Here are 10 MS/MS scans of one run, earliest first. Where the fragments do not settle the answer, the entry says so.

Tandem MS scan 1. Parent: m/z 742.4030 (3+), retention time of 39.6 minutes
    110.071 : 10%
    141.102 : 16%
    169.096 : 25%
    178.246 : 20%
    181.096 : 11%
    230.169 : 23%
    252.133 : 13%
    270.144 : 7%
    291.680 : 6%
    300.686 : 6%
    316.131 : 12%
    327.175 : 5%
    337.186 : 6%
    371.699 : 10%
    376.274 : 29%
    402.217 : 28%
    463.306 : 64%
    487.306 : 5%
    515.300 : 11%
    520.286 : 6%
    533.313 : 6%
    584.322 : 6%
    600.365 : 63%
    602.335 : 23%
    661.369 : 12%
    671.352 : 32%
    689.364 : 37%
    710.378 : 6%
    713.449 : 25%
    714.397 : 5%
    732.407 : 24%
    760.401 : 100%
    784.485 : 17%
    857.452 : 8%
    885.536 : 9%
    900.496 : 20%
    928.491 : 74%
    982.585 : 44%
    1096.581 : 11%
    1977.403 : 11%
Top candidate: (+229.16)-GN(+0.98)LSSAPAPAM(+15.99)PTALHSK(+229.16)
Confidence: weak, 50%
Other possibilities: (+229.16)-GN(+0.98)ISSAPAPAM(+15.99)PTALHSK(+229.16) [weak, 50%]
Fragment matches for the first candidate: 760.401 = b6; 928.491 = b8; 463.306 = y2; 600.365 = y3; 982.585 = y7; 689.364 = b5; 671.352 = b5-H2O; 376.274 = y1; 402.217 = b2; 169.096 = AP internal; 713.449 = y4; 732.407 = a6; 602.335 = b4; 230.169 = tag ion; 900.496 = a8; 784.485 = y5; 141.102 = AP-CO internal; 252.133 = PTA-H2O internal; 316.131 = PAM(+15.99) internal; 661.369 = a5; 1096.581 = b10; 515.300 = b3; 110.071 = imm H; 885.536 = y6; 857.452 = b7; 270.144 = PTA internal; 584.322 = b4-H2O; 300.686 = y3++; 337.186 = APAP internal; 291.680 = y3-H2O++; 520.286 = PTALH internal; 487.306 = a3

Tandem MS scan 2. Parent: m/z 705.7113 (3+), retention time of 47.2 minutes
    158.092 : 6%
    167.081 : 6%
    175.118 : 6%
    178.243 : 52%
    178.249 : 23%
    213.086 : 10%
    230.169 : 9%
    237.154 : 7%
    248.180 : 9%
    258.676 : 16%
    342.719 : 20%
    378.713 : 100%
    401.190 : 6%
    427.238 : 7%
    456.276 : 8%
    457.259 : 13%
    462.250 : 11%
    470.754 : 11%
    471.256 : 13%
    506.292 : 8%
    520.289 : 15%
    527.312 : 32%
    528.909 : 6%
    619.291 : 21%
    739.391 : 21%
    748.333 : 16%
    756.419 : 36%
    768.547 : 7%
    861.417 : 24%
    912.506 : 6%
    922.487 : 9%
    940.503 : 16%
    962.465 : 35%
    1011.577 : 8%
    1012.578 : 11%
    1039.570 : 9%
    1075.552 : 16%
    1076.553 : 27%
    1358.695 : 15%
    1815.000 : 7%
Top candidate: (+229.16)-RSAPDPSVITLENSWGR isolated at M+1
Confidence: very strong, 99%
Other possibilities: none
Chemical formula: C89[13C]4H149N26[15N]O29
Stretches of unproven order: R1-S2, A3-D5, N13-G16
Fragment matches: 378.713 = b5++; 756.419 = b5; 962.465 = y8; 527.312 = b3-NH3; 1076.553 = y9 13C; 861.417 = y7; 739.391 = b5-NH3; 619.291 = y5; 748.333 = y6; 1075.552 = y9; 940.503 = b7; 520.289 = b8++; 1358.695 = y12; 471.256 = b7++ 13C; 457.259 = ITLE internal; 1012.578 = a8 13C; 470.754 = b7++; 213.086 = PD internal; 230.169 = tag ion; 1039.570 = b8; 922.487 = b7-H2O; 1011.577 = a8; 456.276 = b2-NH3; 237.154 = b2++; 427.238 = b6++; 912.506 = a7; 401.190 = y3-NH3; 175.118 = y1; 158.092 = y1-NH3

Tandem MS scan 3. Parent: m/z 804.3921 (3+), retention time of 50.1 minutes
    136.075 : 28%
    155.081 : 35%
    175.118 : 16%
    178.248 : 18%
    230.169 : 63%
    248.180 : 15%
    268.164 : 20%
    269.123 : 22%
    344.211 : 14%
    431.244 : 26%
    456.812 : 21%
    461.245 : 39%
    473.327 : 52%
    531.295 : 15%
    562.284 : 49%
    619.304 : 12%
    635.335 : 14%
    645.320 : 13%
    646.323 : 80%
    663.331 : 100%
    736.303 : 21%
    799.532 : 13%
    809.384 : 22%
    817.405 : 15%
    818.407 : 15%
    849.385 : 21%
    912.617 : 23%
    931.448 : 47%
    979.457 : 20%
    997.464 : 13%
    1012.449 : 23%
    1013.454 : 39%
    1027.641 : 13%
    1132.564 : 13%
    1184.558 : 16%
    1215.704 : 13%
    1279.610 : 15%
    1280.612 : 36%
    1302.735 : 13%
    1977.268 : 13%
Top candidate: (+229.16)-NSMTPGNLSPGIYLC(+57.02)N(+0.98)ATNR isolated at M+1
Confidence: strong, 85%
Other possibilities: none
Chemical formula: C98[13C]4H165N28[15N]O34S2
Stretches of unproven order: P5-G6, L8-S9, P10-I12, C15-N16, A17-N19
Fragment matches: 663.331 = b4; 646.323 = b4-H2O 13C; 230.169 = tag ion; 562.284 = b3; 931.448 = b7; 461.245 = y4; 1013.454 = y8 13C; 1280.612 = y11 13C; 155.081 = PG internal; 136.075 = imm Y; 431.244 = b2; 1012.449 = y8; 269.123 = PGN internal; 736.303 = y6; 849.385 = y7; 268.164 = PGI internal; 175.118 = y1; 818.407 = b6 13C; 1279.610 = y11; 817.405 = b6; 344.211 = b1; 635.335 = a4; 645.320 = b4-H2O

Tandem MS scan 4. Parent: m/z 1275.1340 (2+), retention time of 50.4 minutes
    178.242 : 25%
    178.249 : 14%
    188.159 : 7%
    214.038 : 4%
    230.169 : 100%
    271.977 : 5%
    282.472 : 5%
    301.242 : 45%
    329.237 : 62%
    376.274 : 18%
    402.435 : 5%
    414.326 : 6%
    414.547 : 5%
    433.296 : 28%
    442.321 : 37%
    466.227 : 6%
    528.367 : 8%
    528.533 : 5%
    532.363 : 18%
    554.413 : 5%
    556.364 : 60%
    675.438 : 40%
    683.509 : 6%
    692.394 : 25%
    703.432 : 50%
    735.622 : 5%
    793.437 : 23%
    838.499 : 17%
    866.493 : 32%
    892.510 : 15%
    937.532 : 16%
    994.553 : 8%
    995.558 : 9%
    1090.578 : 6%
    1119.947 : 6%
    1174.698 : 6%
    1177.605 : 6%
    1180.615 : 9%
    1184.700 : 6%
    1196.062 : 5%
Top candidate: (+229.16)-VINFYAGAN(+0.98)QSM(+15.99)N(+0.98)VTC(+57.02)VGK(+229.16)
Confidence: moderate, 75%
Other possibilities: (+229.16)-VINFYAGAN(+0.98)Q(+0.98)SM(+15.99)NVTC(+57.02)VGK(+229.16) [very weak, 15%]
Fragment matches for the first candidate: 230.169 = tag ion; 329.237 = b1; 556.364 = b3; 703.432 = b4; 301.242 = a1; 675.438 = a4; 442.321 = b2; 866.493 = b5; 433.296 = y2; 692.394 = y4; 793.437 = y5; 376.274 = y1; 532.363 = y3; 838.499 = a5; 937.532 = b6; 892.510 = y6; 1180.615 = b9; 995.558 = b7 13C; 994.553 = b7; 528.367 = a3; 414.326 = a2; 1090.578 = y8-CH4SO; 1177.605 = y9-CH4SO

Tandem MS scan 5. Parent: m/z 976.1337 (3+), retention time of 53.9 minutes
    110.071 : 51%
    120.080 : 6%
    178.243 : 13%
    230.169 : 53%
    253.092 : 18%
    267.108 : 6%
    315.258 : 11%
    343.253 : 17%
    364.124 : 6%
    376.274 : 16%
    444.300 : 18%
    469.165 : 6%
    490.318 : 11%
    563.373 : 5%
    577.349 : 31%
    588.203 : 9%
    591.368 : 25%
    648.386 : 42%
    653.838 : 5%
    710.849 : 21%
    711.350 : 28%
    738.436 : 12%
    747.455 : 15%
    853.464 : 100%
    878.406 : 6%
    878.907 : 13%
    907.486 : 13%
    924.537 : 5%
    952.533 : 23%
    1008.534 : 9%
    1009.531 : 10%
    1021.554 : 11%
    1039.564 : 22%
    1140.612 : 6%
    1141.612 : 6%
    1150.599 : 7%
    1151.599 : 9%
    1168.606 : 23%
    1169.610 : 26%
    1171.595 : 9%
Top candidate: (+229.16)-LTFFN(+0.98)VSEHDYGN(+0.98)YTC(+57.02)VASNK(+229.16)
Confidence: very strong, 98%
Other possibilities: none
Chemical formula: C125[13C]8H194N28[15N]2O42S
Stretches of unproven order: H9-D10, Y11-N13
Fragment matches: 853.464 = b5; 230.169 = tag ion; 110.071 = imm H; 648.386 = y4; 577.349 = y3; 711.350 = b10++ 13C; 1169.610 = b8 13C; 591.368 = b3; 1168.606 = b8; 952.533 = b6; 1039.564 = b7; 710.849 = b10++; 253.092 = HD internal; 444.300 = b2; 343.253 = b1; 376.274 = y1; 747.455 = y5; 907.486 = y6; 738.436 = b4; 490.318 = y2; 315.258 = a1; 1021.554 = b7-H2O; 1009.531 = y7 13C; 1008.534 = y7; 1151.599 = b8-H2O 13C; 1171.595 = y8; 1150.599 = b8-H2O; 469.165 = SEHD internal; 1141.612 = a8 13C; 1140.612 = a8; 878.406 = b13++; 120.080 = imm F; 267.108 = EH internal; 563.373 = a3; 924.537 = a6

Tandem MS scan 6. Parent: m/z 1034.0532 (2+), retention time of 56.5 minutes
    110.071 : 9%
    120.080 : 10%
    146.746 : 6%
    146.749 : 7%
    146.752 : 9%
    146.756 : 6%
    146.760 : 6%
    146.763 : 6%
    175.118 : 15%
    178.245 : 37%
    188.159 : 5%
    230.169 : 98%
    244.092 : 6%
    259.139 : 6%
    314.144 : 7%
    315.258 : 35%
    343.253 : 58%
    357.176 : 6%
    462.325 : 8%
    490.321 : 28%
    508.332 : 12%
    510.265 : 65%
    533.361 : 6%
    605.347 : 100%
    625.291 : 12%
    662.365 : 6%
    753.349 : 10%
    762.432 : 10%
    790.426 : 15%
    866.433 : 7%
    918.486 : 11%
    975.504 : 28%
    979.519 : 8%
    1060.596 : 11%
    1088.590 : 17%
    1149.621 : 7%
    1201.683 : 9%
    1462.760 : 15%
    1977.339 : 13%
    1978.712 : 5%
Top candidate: (+229.16)-LFN(+0.98)GQQGIIIQN(+0.98)FSTR
Confidence: very strong, 99%
Other possibilities: none
Chemical formula: C90[13C]4H148N23[15N]O28
Stretches of unproven order: F13-T15
Fragment matches: 605.347 = b3; 230.169 = tag ion; 510.265 = y4; 343.253 = b1; 315.258 = a1; 975.504 = b7; 490.321 = b2; 1088.590 = b8; 175.118 = y1; 1462.760 = y13; 790.426 = b5; 625.291 = y5; 1060.596 = a8; 918.486 = b6; 753.349 = y6; 762.432 = a5; 120.080 = imm F; 1201.683 = b9; 979.519 = y8; 462.325 = a2; 1149.621 = y10; 314.144 = GQQ internal; 866.433 = y7; 357.176 = IQN(+0.98) internal; 259.139 = y2-NH3; 662.365 = b4; 244.092 = QN(+0.98) internal

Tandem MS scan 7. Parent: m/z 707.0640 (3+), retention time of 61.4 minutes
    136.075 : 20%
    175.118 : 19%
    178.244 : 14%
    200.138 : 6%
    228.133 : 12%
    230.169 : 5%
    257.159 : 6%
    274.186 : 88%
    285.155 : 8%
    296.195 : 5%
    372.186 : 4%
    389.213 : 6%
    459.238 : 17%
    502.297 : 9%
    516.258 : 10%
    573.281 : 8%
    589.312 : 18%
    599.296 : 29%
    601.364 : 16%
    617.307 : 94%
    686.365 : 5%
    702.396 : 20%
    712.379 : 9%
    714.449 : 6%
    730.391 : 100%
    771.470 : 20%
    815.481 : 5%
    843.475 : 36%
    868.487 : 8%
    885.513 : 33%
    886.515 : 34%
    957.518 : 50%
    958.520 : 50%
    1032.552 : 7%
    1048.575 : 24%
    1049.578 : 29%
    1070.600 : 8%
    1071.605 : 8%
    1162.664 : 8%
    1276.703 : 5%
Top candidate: (+229.16)-NDGTILNLYNGLVLDVR isolated at M+1
Confidence: very strong, 98%
Other possibilities: none
Chemical formula: C91[13C]4H157N24[15N]O29
Stretches of unproven order: N1-D2
Fragment matches: 730.391 = b5; 617.307 = b4; 274.186 = y2; 958.520 = b7 13C; 957.518 = b7; 843.475 = b6; 886.515 = y8 13C; 885.513 = y8; 1049.578 = y9 13C; 599.296 = b4-H2O; 1048.575 = y9; 136.075 = imm Y; 702.396 = a5; 771.470 = y7; 175.118 = y1; 589.312 = a4; 459.238 = b2; 601.364 = y5; 228.133 = LN internal; 516.258 = b3; 712.379 = b5-H2O; 502.297 = y4; 285.155 = NGL internal; 1071.605 = b8 13C; 868.487 = y8-NH3; 1070.600 = b8; 389.213 = y3; 714.449 = y6; 200.138 = LN-CO internal; 257.159 = y2-NH3; 230.169 = tag ion; 815.481 = a6; 372.186 = y3-NH3

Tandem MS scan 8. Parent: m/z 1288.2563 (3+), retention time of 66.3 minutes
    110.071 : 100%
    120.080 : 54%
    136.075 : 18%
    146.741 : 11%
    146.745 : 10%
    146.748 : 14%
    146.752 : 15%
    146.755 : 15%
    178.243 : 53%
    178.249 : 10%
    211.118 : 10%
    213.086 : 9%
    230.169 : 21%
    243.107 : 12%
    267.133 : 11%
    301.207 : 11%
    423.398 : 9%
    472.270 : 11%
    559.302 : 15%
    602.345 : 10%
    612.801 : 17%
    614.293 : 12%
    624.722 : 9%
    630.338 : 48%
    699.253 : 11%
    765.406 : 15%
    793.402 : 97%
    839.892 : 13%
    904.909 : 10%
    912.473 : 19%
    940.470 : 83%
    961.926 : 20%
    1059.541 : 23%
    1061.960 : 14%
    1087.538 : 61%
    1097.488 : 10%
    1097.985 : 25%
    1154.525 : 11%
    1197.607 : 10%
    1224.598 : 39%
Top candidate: (+229.16)-AGNSAYFFHPDNQEDAEAITHLFTDVQNSFTF
Confidence: strong, 90%
Other possibilities: none
Chemical formula: C172[13C]4H245N42[15N]O56
Termini: one end was not made by the enzyme
Stretches of unproven order: G2-N3, P10-Q13, E14-D15, A16-E17, I19-F30, T31-F32
Fragment matches: 110.071 = imm H; 793.402 = b6; 940.470 = b7; 1087.538 = b8; 120.080 = imm F; 630.338 = b5; 1224.598 = b9; 1097.985 = b18++ 13C; 1059.541 = a8; 230.169 = tag ion; 961.926 = b15++; 912.473 = a7; 136.075 = imm Y; 612.801 = b9++; 559.302 = b4; 765.406 = a6; 1061.960 = b17++; 839.892 = b13++; 243.107 = NQ internal; 301.207 = b1; 472.270 = b3; 699.253 = PDNQED internal; 267.133 = y2; 1097.488 = b18++; 602.345 = a5; 213.086 = PD internal

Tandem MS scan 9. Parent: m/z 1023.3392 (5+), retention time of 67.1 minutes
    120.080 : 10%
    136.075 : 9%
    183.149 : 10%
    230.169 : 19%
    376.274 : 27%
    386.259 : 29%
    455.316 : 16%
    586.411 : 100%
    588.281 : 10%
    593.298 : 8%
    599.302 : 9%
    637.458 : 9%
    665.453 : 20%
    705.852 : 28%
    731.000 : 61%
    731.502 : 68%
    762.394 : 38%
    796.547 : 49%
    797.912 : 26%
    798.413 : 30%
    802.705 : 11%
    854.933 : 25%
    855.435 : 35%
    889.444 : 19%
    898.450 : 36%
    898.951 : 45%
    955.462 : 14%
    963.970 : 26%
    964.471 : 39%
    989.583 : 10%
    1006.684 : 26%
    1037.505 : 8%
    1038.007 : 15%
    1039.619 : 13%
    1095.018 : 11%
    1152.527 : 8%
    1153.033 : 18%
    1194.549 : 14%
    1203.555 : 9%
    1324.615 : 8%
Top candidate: (+229.16)-NEDRPIAPC(+57.02)GAIANSMFN(+0.98)DTLELYLVAN(+0.98)ESDPK(+229.16)PIPIPLK(+229.16)
Confidence: weak, 60%
Other possibilities: (+229.16)-NEDRPIAPC(+57.02)GAIAN(+0.98)SMFNDTLELYLVAN(+0.98)ESDPK(+229.16)PIPIPLK(+229.16) [very weak, 15%]; (+229.16)-NEDRPIAPC(+57.02)GAIAN(+0.98)SMFN(+0.98)DTLELYLVANESDPK(+229.16)PIPIPLK(+229.16) [very weak, 10%]
Fragment matches for the first candidate: 586.411 = y3; 731.502 = y9++ 13C; 731.000 = y9++; 796.547 = y5; 898.951 = b15++ 13C; 964.471 = b16++ 13C; 762.394 = b12++; 898.450 = b15++; 855.435 = b14++ 13C; 798.413 = b13++ 13C; 705.852 = b11++; 376.274 = y1; 963.970 = b16++; 1006.684 = y7; 797.912 = b13++; 854.933 = b14++; 665.453 = PK(+229.16)PI internal; 230.169 = tag ion; 889.444 = b15-H2O++; 1153.033 = b19++ 13C; 455.316 = y6++; 1038.007 = b17++ 13C; 1194.549 = b20-NH3++; 955.462 = b16-NH3++; 1095.018 = b18++; 588.281 = b3; 120.080 = imm F; 989.583 = y14++; 136.075 = imm Y; 1152.527 = b19++; 1037.505 = b17++

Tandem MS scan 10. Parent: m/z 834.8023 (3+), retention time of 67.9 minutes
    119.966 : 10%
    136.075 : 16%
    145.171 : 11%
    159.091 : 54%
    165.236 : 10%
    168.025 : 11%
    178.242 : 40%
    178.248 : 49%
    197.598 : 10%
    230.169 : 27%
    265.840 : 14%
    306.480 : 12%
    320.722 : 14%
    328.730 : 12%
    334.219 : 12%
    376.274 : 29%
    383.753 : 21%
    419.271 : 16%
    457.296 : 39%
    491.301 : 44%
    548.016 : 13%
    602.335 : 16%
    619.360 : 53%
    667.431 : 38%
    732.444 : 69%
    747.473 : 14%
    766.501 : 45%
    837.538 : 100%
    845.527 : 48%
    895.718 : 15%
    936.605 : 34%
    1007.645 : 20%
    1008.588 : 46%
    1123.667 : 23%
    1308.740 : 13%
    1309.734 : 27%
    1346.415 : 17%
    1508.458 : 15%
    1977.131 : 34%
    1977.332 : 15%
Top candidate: (+229.16)-VQPIVAVADEGWYILQN(+0.98)K(+229.16)
Confidence: very strong, 99%
Other possibilities: none
Chemical formula: C111[13C]8H186N24[15N]2O32
Stretches of unproven order: V1-Q2, P3-I4, D9-G11
Fragment matches: 837.538 = b6; 732.444 = y4; 159.091 = imm W; 619.360 = y3; 845.527 = y5; 1008.588 = y6; 766.501 = b5; 491.301 = y2; 457.296 = b2; 667.431 = b4; 936.605 = b7; 376.274 = y1; 230.169 = tag ion; 1007.645 = b8; 602.335 = y3-NH3; 136.075 = imm Y; 1308.740 = b11

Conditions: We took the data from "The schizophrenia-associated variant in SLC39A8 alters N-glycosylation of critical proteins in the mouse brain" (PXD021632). The study asks whether the schizophrenia-associated A391T variant of the manganese transporter SLC39A8 changes protein N-glycosylation in the brain, using homozygous knock-in mice compared with wild type. Cortex N-glycopeptides from several mice were enriched, TMT-labelled, pooled and fractionated by high-pH reversed phase. These runs are fractions of one multiplexed pool. Sample details: organism: Mus musculus; material: cerebral cortex; time: adult; extract: N-glycopeptides (HILIC and multi-lectin enrichment, PNGase F deglycosylated); fraction: 11. Peptides were generated by digestion with trypsin. Recorded with HCD fragmentation (instrument: Orbitrap Fusion Lumos).